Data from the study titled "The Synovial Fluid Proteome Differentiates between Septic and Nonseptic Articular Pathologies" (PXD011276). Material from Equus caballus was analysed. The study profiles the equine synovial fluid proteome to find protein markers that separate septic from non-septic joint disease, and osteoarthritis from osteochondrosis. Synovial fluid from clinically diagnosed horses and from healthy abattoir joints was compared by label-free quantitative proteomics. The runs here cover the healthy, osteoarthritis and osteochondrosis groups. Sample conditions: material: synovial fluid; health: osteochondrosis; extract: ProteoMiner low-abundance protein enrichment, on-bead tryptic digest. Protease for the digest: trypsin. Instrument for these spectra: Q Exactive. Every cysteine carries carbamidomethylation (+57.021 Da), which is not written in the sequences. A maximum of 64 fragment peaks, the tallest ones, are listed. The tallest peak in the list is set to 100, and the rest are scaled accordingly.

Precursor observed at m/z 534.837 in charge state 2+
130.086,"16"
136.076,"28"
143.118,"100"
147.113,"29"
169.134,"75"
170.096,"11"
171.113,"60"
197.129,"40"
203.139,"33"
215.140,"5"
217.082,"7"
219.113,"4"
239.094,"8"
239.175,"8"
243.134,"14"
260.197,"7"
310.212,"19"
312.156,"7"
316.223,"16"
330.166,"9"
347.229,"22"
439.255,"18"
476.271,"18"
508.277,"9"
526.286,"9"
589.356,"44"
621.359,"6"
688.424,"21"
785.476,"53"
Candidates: {"GLLPVLESLK": 0.99}
Intensity explained: 82%; Bonds covered: 8 of 9; Measured neutral mass: 1067.659 Da; Cleavage: one end was not made by the enzyme; Residues whose order the peaks leave open: G1-L2
Annotated peaks:
* 143.118 = a2
* 169.134 = int PV-28
* 171.113 = b2
* 785.476 = y7
* 589.356 = y5
* 197.129 = int PV
* 147.113 = y1
* 347.229 = y3
* 688.424 = y6
* 310.212 = int LPV
* 439.255 = int PVLE
* 476.271 = y4
* 130.086 = y1-17
* 243.134 = int LE
* 526.286 = int PVLES
* 330.166 = int LES
* 260.197 = y2
* 312.156 = int LES-18
* 217.082 = int ES
* 215.140 = int LE-28